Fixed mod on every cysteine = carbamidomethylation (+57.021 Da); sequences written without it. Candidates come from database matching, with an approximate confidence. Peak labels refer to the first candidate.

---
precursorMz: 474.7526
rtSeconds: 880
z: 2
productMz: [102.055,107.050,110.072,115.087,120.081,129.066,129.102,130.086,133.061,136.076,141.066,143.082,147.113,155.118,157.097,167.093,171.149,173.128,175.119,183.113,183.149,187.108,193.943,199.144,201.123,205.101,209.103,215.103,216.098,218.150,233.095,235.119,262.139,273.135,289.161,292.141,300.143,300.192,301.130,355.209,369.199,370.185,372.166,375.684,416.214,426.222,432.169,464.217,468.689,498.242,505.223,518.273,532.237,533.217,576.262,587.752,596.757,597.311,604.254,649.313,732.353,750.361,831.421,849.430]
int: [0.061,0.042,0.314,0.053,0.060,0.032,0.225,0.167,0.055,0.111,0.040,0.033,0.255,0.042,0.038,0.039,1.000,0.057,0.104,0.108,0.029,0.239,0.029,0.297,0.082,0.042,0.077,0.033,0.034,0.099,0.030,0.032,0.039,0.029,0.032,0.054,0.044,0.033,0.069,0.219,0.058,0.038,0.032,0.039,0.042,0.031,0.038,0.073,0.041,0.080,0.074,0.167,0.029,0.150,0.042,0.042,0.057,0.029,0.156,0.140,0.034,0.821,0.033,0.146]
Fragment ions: 147.113 y1 +K | 218.150 y2 +A | 355.209 y3 +H | 518.273 y4 +Y | 649.313 y5 +M | 750.361 y6 +T | 375.684 y6(2+) | 849.430 y7 +V | 199.144 b2 +VV | 300.192 b3 +T | 129.102 y1-18 | 130.086 y1-17 | 201.123 y2-17 | 732.353 y6-18 | 831.421 y7-18 | 416.214 y7-18(2+) | 171.149 a2 | 205.101 internal-TM-28 | 209.103 internal-HA | 233.095 internal-TM | 273.135 internal-YH-28 | 301.130 internal-YH | 372.166 internal-YHA | 432.169 internal-MYH | 533.217 internal-TMYH | 110.072 immonium H | 136.076 immonium Y
Candidate: VVTMYHAK
Probability correct: 0.99
PTMs: none | Elemental formula: C43H69N11O11S | Mass error: +0.8 ppm | Share of listed intensity explained: 69% | From protein: Complement C3 (C3, P01024) | Residues the ladder does not order: none

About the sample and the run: Taxon: Homo sapiens. Sample conditions: material: blood plasma. Fragmentation method: HCD.